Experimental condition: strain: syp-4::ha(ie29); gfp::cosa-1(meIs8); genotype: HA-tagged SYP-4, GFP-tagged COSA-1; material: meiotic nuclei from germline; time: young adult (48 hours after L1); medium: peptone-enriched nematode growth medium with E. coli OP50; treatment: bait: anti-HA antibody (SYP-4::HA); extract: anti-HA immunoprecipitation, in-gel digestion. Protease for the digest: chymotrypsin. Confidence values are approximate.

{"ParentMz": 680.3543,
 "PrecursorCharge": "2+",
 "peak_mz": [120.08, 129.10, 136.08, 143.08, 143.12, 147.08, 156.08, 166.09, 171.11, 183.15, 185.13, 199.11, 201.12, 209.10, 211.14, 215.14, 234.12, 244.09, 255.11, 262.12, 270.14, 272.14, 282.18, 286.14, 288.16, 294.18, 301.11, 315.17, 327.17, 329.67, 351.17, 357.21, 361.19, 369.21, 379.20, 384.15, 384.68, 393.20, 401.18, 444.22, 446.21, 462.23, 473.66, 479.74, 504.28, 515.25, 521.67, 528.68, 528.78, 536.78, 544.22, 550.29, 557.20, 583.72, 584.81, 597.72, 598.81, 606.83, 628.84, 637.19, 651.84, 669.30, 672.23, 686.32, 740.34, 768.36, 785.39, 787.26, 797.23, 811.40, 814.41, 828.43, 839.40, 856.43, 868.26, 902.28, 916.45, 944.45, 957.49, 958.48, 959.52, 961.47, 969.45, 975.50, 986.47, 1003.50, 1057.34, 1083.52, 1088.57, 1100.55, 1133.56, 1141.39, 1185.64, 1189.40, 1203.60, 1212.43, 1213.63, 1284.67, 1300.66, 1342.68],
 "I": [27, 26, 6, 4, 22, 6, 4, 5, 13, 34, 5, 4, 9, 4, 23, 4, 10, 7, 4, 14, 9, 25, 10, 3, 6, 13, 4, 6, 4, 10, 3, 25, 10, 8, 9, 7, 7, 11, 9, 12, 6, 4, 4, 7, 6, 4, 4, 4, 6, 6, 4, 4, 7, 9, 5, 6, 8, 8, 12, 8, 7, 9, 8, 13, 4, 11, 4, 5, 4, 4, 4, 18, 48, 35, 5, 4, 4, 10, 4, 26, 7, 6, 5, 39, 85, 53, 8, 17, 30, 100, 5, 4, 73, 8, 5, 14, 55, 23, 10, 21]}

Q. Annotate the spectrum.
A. 147.08 -> y2; 357.21 -> y4; 504.28 -> y5; 959.52 -> y9; 1088.57 -> y10; 1203.60 -> y11; 272.14 -> b2; 401.18 -> b3; 686.32 -> b5; 785.39 -> b6; 393.20 -> b6 2+; 856.43 -> b7; 1003.50 -> b8; 1100.55 -> b9; 1213.63 -> b10; 1284.67 -> b11; 255.11 -> b2-NH3; 384.15 -> b3-NH3; 669.30 -> b5-NH3; 768.36 -> b6-NH3; 384.68 -> b6-NH3 2+; 839.40 -> b7-NH3; 986.47 -> b8-NH3; 1083.52 -> b9-NH3; 598.81 -> b10-NH3 2+; 828.43 -> a7; 975.50 -> a8; 1185.64 -> a10; 143.12 -> internal VA-CO; 171.11 -> internal VA; 183.15 -> internal PI-CO; 185.13 -> internal IA; 211.14 -> internal PI; 282.18 -> internal PIA; 120.08 -> immonium F

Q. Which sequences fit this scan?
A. {"RDEREVAFPIAG": "very strong"}

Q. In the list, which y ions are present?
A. y2, y4, y5, y9, y10 and y11.

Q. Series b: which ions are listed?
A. b2, b3, b5, b6, b7, b8, b9, b10 and b11.